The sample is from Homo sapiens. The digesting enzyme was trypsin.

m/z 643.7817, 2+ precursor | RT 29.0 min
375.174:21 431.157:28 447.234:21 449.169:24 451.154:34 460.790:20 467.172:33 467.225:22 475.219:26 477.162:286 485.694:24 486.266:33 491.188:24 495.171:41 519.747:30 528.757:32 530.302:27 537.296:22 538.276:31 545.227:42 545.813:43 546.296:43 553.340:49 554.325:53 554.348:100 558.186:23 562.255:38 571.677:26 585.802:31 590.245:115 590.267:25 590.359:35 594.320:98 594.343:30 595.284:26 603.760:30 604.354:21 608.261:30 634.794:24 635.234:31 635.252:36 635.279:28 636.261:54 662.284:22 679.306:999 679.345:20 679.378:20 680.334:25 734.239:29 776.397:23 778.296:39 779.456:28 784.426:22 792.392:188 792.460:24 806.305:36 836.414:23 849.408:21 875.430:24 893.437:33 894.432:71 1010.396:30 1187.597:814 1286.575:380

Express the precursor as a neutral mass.
(m/z − 1.00728) × 2 = 1285.549 Da.

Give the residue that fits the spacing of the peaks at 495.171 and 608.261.
Measured gap 113.090 versus residue mass 113.084: a match to leucine or isoleucine (L/I).

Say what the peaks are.
ion	m/z
y3	467.225
y5	679.306
y6	792.392
y7	893.437
y8++	528.757
b4	495.171
b5	608.261
y5-NH3	662.284
y7-H2O	875.430
y8-H2O++	519.747
b4-H2O	477.162
b5-H2O	590.245
prec-NH3++	635.279

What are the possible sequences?
DDYTIPDEYR, probability 99%

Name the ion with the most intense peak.
The signal at m/z 679.306 corresponds to y5, namely the last 5 residues (PDEYR), charge 1+.

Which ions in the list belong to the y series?
y3, y5, y6, y7 and y8.

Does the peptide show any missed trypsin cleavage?
Missed cleavages: none.

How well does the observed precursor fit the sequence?
The expected m/z is 643.7804, making the error +2.0 ppm.